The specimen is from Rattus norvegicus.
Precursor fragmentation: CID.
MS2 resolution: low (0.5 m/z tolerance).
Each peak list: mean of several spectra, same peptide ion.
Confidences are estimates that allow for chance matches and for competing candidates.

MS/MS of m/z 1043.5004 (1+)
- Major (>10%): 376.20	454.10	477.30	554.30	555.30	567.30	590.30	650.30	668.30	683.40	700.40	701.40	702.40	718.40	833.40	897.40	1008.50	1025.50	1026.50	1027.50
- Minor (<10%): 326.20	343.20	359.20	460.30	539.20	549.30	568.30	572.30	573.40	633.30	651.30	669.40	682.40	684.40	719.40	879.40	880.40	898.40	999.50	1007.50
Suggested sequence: Q(-17.03)VDQLTNDK, firm, 99%
Monoisotopic mass: 1042.4931 Da
Protein's organism: Rattus norvegicus
Order taken from the database: Q1-V2, N7-D8
Annotated peaks: 376.20 -> y3, 454.10 -> b4, 477.30 -> y4, 549.30 -> b5-H2O, 567.30 -> b5, 568.30 -> b5 isotope, 572.30 -> y5-H2O, 590.30 -> y5, 650.30 -> b6-H2O, 668.30 -> b6, 669.40 -> b6 isotope, 700.40 -> y6-H2O, 701.40 -> y6-NH3, 702.40 -> y6-NH3 isotope, 718.40 -> y6, 719.40 -> y6 isotope, 833.40 -> y7, 879.40 -> b8-H2O, 897.40 -> b8, 898.40 -> b8 isotope, 1025.50 -> prec-H2O, 1026.50 -> prec-NH3